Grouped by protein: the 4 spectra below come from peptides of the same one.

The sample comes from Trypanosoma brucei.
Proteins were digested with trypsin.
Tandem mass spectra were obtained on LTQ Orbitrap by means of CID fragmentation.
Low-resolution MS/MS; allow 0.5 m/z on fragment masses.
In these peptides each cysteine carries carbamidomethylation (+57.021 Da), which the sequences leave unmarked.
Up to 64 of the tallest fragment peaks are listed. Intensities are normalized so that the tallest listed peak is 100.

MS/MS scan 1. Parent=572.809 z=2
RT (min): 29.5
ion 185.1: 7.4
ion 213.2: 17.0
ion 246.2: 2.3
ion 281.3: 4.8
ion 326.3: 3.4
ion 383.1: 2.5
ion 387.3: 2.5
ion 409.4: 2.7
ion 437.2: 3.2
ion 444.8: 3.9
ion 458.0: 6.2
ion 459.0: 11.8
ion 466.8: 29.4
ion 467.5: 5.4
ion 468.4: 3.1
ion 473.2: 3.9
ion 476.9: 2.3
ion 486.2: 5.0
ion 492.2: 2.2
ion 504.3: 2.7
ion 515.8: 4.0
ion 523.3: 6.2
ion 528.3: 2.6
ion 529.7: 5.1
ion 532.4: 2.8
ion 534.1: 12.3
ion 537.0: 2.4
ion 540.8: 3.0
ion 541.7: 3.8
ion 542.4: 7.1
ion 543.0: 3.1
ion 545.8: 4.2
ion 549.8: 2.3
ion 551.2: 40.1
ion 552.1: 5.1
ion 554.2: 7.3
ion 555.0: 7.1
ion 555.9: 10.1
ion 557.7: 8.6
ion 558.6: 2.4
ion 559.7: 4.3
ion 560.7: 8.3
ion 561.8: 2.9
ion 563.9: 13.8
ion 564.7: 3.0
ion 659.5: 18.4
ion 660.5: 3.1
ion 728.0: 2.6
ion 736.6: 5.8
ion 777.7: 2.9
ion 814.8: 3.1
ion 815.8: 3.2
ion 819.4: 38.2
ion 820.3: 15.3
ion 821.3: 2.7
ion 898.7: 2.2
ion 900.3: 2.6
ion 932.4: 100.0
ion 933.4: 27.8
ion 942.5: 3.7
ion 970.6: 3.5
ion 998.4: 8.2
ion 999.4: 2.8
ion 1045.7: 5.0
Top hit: VLLCSYYVK
Reliability: 99%
Runners-up: none in contention
Matched peaks: 185.1 a2 | 213.2 b2 | 246.2 y2 | 326.3 b3 | 409.4 y3 | 466.8 y7(2+) | 486.2 b4 | 563.9 prec-18(2+) | 659.5 y5 | 660.5 y5 M+1 | 736.6 b6 | 819.4 y6 | 820.3 y6 M+1 | 932.4 y7 | 933.4 y7 M+1 | 998.4 b8 | 999.4 b8 M+1

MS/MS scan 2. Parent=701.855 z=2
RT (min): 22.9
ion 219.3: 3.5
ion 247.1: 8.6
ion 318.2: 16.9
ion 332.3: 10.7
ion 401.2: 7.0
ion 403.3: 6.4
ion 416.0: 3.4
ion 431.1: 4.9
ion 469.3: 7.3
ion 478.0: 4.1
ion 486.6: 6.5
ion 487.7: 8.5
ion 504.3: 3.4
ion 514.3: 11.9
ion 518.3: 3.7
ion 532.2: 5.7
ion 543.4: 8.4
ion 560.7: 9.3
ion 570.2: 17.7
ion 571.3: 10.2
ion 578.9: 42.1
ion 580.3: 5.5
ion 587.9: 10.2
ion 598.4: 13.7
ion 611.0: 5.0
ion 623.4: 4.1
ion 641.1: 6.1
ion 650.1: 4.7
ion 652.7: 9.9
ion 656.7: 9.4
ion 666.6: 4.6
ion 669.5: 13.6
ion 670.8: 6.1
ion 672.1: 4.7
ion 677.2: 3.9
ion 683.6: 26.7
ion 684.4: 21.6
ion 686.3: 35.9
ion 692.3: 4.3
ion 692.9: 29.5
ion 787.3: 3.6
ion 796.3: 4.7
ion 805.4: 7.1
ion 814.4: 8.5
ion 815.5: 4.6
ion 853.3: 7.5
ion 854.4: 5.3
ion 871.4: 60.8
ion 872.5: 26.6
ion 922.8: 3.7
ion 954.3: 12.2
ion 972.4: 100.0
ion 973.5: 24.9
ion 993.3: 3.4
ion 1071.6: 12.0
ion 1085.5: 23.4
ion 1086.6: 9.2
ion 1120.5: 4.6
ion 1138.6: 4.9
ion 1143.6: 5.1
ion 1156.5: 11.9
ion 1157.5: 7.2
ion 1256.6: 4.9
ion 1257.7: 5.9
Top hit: VFALTGTDEHGQK
Reliability: 99%
Runners-up: none in contention
Matched peaks: 219.3 a2 | 247.1 b2 | 318.2 b3 | 332.3 y3 | 403.3 a4 | 431.1 b4 | 469.3 y4 | 504.3 a5 | 514.3 b5-18 | 532.2 b5 | 543.4 y10(2+) | 578.9 y11(2+) | 580.3 y5-18 | 598.4 y5 | 652.7 y12(2+) | 692.9 prec-18(2+) | 787.3 b8-18 | 796.3 y7-18 | 805.4 b8 | 814.4 y7 | 815.5 y7 M+1 | 853.3 y8-18 | 871.4 y8 | 872.5 y8 M+1 | 954.3 y9-18 | 972.4 y9 | 973.5 y9 M+1 | 1071.6 b10 | 1085.5 y10 | 1086.6 y10 M+1 | 1138.6 y11-18 | 1156.5 y11 | 1157.5 y11 M+1 | 1256.6 b12

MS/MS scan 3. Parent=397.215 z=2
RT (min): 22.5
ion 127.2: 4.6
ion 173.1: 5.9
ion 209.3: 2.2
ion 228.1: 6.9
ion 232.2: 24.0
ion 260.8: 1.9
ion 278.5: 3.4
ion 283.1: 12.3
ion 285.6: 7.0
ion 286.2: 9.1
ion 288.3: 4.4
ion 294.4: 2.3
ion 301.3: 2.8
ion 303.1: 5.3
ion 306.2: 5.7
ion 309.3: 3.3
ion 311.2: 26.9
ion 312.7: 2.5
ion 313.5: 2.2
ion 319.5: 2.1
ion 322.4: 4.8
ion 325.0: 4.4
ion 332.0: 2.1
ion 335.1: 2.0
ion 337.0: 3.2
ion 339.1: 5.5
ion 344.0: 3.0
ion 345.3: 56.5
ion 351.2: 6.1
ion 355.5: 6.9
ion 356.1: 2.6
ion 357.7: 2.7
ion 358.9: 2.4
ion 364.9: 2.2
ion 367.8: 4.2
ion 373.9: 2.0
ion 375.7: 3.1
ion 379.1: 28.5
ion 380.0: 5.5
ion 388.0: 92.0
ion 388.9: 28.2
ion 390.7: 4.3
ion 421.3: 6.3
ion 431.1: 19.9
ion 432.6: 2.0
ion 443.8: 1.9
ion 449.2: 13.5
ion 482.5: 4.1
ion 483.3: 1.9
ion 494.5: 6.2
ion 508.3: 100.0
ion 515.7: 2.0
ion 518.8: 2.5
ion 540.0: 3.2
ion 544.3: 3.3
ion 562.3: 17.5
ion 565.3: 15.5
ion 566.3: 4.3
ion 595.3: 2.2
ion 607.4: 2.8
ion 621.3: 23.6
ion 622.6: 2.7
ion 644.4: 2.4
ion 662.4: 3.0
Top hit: GDIYLGR
Reliability: 90%
Runners-up: none in contention
Matched peaks: 173.1 b2 | 232.2 y2 | 286.2 b3 | 311.2 y5(2+) | 345.3 y3 | 388.0 prec-18(2+) | 449.2 b4 | 508.3 y4 | 544.3 b5-18 | 562.3 b5 | 621.3 y5

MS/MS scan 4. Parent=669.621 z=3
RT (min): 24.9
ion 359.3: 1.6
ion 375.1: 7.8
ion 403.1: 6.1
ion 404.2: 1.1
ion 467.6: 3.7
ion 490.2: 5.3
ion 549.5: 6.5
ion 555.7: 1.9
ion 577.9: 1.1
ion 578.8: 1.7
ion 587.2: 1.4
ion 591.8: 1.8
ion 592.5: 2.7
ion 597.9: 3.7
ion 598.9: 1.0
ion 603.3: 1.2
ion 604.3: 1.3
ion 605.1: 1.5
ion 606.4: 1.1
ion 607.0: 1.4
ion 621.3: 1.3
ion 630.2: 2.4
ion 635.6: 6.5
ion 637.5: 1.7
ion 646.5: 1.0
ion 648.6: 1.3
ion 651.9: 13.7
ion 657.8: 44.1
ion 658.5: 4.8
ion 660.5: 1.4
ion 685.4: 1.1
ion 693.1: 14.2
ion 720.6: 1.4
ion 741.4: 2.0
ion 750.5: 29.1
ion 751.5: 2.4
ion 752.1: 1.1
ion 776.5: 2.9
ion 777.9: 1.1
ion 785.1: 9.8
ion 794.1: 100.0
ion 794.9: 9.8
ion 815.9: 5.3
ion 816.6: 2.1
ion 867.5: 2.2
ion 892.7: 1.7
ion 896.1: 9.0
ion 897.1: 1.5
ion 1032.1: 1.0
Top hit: ESGFSDDGDYSDKNMIAR
Reliability: 99%
Runners-up: none in contention
Matched peaks: 403.1 b4-18 | 404.2 b4-18 M+1 | 549.5 y9(2+) | 635.6 y11(2+) | 693.1 y12(2+) | 750.5 y13(2+) or b14-18(2+) | 785.1 y14-18(2+) or y14-17(2+) | 794.1 y14(2+) | 815.9 b15-18(2+) | 867.5 y15(2+) | 896.1 y16(2+)

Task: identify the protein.
methionine--tRNA ligase (Tb10.70.6470, Q38C91).

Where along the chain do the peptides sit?
VLLCSYYVK (17-25), VFALTGTDEHGQK (280-292), GDIYLGR (352-358), ESGFSDDGDYSDKNMIAR (584-601).

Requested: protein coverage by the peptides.
The peptides cover 47 of the 773 residues, i.e. 6%.